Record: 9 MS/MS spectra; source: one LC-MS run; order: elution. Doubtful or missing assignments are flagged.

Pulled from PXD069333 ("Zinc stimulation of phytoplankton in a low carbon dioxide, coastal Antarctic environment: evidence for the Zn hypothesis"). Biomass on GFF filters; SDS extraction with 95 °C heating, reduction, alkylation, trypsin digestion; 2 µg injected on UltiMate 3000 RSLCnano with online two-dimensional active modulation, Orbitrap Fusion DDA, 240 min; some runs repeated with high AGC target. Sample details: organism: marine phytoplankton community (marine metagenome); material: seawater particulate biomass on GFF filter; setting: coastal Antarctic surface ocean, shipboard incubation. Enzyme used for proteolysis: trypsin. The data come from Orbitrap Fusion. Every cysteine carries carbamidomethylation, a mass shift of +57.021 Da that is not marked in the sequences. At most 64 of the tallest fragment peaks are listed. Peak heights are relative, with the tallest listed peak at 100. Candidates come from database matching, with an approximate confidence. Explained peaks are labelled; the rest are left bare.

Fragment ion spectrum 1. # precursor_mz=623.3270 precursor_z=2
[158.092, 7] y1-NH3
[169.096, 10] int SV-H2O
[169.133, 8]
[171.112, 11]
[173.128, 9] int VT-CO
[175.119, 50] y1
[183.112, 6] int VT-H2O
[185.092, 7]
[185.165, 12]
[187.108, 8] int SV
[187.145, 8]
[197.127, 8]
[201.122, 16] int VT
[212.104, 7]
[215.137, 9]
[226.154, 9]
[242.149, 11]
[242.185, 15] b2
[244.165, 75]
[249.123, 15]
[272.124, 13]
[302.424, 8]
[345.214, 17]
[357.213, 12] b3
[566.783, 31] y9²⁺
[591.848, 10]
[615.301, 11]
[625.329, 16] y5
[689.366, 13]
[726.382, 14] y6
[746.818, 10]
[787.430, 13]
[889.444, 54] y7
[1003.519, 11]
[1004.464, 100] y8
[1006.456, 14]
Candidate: LKDYTYSVTR - 95%
PTMs: none | Share of listed intensity explained: 54%

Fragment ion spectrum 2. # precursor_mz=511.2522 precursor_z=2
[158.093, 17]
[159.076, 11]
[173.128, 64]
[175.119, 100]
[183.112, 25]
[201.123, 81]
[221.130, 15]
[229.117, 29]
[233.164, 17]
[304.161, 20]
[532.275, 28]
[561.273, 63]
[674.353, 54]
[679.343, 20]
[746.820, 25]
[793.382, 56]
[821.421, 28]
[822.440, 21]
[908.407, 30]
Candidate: no peptide assigned

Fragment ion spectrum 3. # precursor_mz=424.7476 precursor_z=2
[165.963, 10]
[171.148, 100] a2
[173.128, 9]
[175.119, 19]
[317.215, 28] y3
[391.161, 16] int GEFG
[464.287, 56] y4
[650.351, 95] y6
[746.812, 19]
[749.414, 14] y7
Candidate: VVGEFGLK - 90%
PTMs: none | Share of listed intensity explained: 85%

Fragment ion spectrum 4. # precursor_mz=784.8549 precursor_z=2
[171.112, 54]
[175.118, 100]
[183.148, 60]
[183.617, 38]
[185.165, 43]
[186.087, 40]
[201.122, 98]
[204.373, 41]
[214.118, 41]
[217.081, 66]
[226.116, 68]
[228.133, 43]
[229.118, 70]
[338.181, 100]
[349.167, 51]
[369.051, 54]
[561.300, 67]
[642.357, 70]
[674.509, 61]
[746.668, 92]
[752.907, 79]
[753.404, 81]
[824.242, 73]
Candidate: none found

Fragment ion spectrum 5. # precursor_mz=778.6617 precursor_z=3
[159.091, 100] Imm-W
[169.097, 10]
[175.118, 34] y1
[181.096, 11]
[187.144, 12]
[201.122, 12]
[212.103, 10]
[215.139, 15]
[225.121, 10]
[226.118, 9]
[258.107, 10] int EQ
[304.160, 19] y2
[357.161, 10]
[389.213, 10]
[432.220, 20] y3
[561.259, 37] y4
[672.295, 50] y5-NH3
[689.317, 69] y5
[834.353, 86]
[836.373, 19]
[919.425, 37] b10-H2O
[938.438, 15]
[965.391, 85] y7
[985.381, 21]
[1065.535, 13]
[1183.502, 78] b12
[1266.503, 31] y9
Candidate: IGEVHDGGATMDWM[+15.9949]EQEQER - 90%
PTMs: oxidation on M14 | Share of listed intensity explained: 68%

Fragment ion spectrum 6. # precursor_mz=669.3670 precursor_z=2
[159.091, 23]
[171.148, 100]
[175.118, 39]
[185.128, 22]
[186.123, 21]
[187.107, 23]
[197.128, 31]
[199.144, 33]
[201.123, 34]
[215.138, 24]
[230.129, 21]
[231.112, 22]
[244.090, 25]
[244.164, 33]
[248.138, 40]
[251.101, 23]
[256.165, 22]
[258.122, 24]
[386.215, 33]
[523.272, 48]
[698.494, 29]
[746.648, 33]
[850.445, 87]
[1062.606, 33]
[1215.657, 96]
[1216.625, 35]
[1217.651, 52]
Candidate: not identified

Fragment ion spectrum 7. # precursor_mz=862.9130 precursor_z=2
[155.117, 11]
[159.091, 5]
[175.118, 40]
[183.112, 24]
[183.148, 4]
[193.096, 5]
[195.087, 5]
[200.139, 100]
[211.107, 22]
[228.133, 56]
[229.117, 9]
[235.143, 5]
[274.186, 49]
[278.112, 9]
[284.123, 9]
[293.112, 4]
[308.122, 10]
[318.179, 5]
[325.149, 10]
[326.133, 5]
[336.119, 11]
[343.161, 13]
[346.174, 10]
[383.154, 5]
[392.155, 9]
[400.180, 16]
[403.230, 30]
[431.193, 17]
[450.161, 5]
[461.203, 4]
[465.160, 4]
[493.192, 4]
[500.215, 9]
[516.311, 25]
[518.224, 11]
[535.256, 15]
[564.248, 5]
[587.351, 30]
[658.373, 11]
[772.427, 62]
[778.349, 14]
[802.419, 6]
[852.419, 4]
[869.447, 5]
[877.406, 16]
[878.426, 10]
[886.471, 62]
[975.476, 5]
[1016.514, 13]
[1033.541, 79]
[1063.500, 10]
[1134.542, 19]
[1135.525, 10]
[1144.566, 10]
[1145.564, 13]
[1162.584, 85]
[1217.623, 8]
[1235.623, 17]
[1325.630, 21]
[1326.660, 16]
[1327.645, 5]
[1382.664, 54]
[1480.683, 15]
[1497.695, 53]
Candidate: no peptide assigned

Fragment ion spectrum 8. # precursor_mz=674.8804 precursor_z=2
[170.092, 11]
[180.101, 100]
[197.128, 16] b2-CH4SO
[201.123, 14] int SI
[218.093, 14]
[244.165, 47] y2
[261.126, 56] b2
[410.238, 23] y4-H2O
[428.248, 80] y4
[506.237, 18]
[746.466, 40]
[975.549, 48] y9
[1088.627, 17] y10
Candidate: IM[+15.9949]LTFSIVPSPK - 90%
PTMs: oxidation on M2 | Share of listed intensity explained: 62%

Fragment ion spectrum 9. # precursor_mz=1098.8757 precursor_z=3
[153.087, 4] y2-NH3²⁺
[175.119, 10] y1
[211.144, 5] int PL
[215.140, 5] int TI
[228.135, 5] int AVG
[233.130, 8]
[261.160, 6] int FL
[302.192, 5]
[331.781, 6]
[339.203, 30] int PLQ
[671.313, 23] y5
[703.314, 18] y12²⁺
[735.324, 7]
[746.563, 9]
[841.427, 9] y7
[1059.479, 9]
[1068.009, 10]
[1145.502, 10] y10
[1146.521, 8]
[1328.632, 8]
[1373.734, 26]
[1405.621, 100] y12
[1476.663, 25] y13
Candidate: FTTIVAATASDAAPLQFLAPYSGCAVGEYFR - 60%